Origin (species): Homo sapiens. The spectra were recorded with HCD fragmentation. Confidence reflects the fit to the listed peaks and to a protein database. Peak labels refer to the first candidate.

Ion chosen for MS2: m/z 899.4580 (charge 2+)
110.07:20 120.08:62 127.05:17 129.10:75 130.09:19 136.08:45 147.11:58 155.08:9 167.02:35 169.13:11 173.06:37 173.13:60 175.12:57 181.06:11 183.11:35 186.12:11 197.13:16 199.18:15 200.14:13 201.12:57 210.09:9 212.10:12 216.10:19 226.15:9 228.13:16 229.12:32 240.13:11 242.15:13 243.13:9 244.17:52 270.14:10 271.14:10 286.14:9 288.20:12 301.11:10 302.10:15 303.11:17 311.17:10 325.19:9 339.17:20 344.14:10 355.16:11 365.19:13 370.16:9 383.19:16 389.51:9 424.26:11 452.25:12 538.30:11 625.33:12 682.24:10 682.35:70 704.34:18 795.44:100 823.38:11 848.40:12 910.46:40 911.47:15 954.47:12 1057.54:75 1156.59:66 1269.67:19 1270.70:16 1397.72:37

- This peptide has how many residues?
  Its length is 17 residues.

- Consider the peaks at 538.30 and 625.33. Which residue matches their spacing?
  The distance between the peaks is 87.03, which fits the residue mass of serine (S), 87.03.

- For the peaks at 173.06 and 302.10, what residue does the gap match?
  Gap: 129.04 | Match: glutamate (E) | Residue mass: 129.04

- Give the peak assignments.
  y1 175.12, y4 538.30, y5 625.33, y6 682.35, y7 795.44, y8 910.46, y9 1057.54, y10 1156.59, y11 1269.67, y13 1397.72, b2 173.06, b3 302.10, TV-CO internal 173.13, TV-H2O internal 183.11, TV internal 201.12, VGA internal 228.13, EV internal 229.12, GAL internal 242.15, EVG internal 286.14, DEV internal 344.14, immonium F 120.08, immonium Y 136.08

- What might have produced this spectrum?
  GDEVGALVFDIGSYTVR 99%

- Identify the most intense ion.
  Peak m/z 795.44 -> y7: the last 7 residues (IGSYTVR), charge 1+.

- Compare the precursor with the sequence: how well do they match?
  Expected m/z 899.4545; deviation +3.9 ppm.

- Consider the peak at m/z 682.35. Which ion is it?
  The ion at m/z 682.35 is y6, corresponding to the last 6 residues (GSYTVR), charge 1+.